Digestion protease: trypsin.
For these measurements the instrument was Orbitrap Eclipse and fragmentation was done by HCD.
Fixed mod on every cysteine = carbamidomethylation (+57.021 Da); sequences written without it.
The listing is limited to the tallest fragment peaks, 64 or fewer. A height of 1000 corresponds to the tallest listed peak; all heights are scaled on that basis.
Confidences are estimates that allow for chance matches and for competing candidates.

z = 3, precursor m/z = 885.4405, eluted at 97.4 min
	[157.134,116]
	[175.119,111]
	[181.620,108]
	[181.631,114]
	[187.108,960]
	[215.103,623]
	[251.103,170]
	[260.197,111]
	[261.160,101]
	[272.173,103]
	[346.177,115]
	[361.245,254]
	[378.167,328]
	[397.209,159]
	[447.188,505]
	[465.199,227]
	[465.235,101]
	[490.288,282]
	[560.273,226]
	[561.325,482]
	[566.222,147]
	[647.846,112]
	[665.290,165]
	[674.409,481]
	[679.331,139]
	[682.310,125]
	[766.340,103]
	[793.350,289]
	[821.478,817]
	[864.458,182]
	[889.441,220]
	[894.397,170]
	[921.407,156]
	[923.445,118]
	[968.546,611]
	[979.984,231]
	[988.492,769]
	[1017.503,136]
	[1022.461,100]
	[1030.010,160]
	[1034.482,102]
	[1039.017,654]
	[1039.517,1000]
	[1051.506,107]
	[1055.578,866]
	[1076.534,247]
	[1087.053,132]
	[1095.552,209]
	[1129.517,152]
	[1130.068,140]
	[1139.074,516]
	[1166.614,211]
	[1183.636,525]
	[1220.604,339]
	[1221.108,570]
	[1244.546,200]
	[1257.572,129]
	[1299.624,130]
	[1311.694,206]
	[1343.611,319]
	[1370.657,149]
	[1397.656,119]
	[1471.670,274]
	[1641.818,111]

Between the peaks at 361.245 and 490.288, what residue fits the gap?
The peaks are 129.043 apart, matching glutamate (E) with residue mass 129.043.

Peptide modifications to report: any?
None.

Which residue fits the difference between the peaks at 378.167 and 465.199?
With a residue mass of 87.032, serine (S) matches the gap of 87.032.

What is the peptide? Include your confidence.
  DVYSLTPTHDDVQQSFFLAETLK: 99%

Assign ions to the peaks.
* 260.197 = y2
* 361.245 = y3
* 490.288 = y4
* 561.325 = y5
* 674.409 = y6
* 821.478 = y7
* 968.546 = y8
* 1055.578 = y9
* 1183.636 = y10
* 1311.694 = y11
* 889.441 = y15^2
* 988.492 = y17^2
* 1039.017 = y18^2
* 1095.552 = y19^2
* 1139.074 = y20^2
* 1220.604 = y21^2
* 215.103 = b2
* 378.167 = b3
* 465.199 = b4
* 679.331 = b6
* 1129.517 = b10
* 1244.546 = b11
* 1343.611 = b12
* 1471.670 = b13
* 1166.614 = y10-NH3
* 979.984 = y17-NH3^2
* 1030.010 = y18-H2O^2
* 1087.053 = y19-NH3^2
* 1130.068 = y20-H2O^2
* 447.188 = b4-H2O
* 560.273 = b5-H2O
* 187.108 = a2
* 251.103 = YS internal
* 261.160 = FL internal
* 465.235 = YSLT internal
* 566.222 = PTHDD internal
* 665.290 = PTHDDV internal
* 1039.517 = y18^2 iso1
* 1221.108 = y21^2 iso1
Looks chimeric with: IHVQGTDLPDPIATFQQLDQEYK (3+), giving y5 682.310, b8 864.458, y7 923.445, y8 1051.506, b10 1076.534, y10 1299.624, y11 1370.657